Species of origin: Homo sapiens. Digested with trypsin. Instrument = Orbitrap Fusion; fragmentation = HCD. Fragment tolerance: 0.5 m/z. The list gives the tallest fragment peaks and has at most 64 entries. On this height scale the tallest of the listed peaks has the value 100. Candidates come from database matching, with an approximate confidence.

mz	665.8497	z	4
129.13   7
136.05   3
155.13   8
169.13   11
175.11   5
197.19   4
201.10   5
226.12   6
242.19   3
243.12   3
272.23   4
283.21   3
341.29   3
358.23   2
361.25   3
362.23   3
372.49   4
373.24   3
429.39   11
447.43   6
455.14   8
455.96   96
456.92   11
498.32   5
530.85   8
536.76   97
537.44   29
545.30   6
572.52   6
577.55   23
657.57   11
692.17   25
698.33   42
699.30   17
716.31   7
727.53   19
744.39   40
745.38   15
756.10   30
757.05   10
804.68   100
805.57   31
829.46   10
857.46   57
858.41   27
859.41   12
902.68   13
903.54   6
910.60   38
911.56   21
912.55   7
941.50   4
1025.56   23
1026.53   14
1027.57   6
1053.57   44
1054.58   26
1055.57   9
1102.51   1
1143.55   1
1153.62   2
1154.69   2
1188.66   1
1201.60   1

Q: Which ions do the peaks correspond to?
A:
804.68: y17++
536.76: y17+++
455.96: y8++
857.46: b7
1053.57: b9
744.39: b6
910.60: y8
756.10: y16++
858.41: b7 M+1
1054.58: b9 M+1
692.17: y14++
1025.56: y9
577.55: y11++
911.56: y8 M+1
727.53: y15++
745.38: b6 M+1
1026.53: y9 M+1
902.68: y19++
429.39: b7++
129.13: a1
175.11: y1
272.23: y2
373.24: b3
1153.62: y11
1154.69: y11 M+1

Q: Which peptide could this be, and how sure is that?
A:
- RESELELPVPGAGGDGADPGLSKRPR, probability 99%

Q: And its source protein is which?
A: Isoform 6 of RNA binding protein fox-1 homolog 2 (RBFOX2, O43251-6), residues 24 to 49.